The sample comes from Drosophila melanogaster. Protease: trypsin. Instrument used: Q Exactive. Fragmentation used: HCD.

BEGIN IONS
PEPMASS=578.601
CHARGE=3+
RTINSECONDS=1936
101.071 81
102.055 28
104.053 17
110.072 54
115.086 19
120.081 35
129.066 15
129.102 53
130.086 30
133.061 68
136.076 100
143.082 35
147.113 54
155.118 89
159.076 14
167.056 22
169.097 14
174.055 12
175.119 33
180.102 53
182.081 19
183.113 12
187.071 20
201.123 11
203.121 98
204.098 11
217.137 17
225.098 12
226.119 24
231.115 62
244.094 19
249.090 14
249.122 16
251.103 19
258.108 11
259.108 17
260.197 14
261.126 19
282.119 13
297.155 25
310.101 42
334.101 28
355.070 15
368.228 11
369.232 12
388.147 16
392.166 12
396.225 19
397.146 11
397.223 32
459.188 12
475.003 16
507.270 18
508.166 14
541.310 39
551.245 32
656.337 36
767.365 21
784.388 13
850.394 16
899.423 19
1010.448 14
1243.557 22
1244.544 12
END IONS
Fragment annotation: 203.121 [a2] | 101.071 [Q immonium] | 231.115 [b2] | 110.072 [H immonium] | 147.113 [y1] | 129.102 [y1-H2O] | 541.310 [y5] | 656.337 [y6] | 130.086 [y1-NH3] | 1243.557 [y11] | 767.365 [y7-NH3] | 899.423 [y8] | 104.053 [M immonium] | 388.147 [internal-QDGS] | 1010.448 [y9-NH3] | 260.197 [y2] | 282.119 [internal-GSH] | 392.166 [internal-MIM[+15.9949]] | 397.146 [internal-DGSH]
Ranked matches: {"VMIM[+15.9949]TDQDQDGSHIK": 0.98}
PTMs: oxidation on M4; Calculated monoisotopic mass: 1732.7760 Da; Matched intensity: 38%; Backbone bonds with an ion: 7 of 14; Source protein: DNA topoisomerase 2 (Top2, P15348); Protein positions: 516-530; Species: Drosophila melanogaster; Observed mass: 1732.781 Da; Order not fixed by the main ion series: V1-M2, I3-M4, T5-Q7, D8-Q9, G11-H13